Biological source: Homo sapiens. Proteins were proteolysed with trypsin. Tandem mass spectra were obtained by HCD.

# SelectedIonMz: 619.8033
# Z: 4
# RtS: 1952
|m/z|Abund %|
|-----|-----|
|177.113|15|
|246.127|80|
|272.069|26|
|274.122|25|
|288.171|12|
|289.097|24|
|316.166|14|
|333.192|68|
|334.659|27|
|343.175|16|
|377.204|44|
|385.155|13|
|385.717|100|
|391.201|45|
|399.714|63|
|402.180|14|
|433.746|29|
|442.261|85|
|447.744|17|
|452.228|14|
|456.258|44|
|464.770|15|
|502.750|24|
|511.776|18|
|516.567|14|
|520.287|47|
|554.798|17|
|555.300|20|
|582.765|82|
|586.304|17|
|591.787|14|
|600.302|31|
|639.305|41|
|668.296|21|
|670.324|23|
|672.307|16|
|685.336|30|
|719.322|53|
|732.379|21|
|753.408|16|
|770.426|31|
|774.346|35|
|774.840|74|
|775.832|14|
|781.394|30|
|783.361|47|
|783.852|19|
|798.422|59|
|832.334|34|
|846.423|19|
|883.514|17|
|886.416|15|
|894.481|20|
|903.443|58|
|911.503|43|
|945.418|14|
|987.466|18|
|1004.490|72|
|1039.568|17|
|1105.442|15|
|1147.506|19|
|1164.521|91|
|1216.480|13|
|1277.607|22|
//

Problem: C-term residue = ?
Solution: Lysine, K.

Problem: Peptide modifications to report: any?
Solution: Yes, it bears carbamidomethylation on C10 and carbamidomethylation on C12.

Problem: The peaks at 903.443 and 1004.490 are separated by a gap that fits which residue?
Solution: The two peaks differ by 101.047; this matches threonine (T), residue mass 101.048.

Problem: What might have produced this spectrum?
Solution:
  KDNRGNLLQC(cam)IC(cam)TGNGRGEWK - 0.99

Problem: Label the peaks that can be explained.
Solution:
y2: 333.192
y6: 732.379
y7: 846.423
y8: 903.443
y8++: 452.228
y9: 1004.490
y9++: 502.750
y10: 1164.521
y10++: 582.765
y11: 1277.607
y11++: 639.305
y12++: 719.322
b6: 685.336
b6++: 343.175
b7: 798.422
b7++: 399.714
b8: 911.503
b8++: 456.258
b9: 1039.568
b9++: 520.287
b10++: 600.302
y2-NH3: 316.166
y8-NH3: 886.416
y9-NH3: 987.466
y10-NH3: 1147.506
y13-H2O++: 774.346
y13-NH3++: 774.840
b6-NH3++: 334.659
b7-NH3: 781.394
b7-NH3++: 391.201
b8-NH3: 894.481
b8-NH3++: 447.744
b9-NH3++: 511.776
b10-NH3++: 591.787
a7: 770.426
a8: 883.514
int C(cam)I-CO: 246.127
int C(cam)I: 274.122
int QC(cam): 289.097
int LQC(cam): 402.180

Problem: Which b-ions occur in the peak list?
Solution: b6, b7, b8, b9 and b10.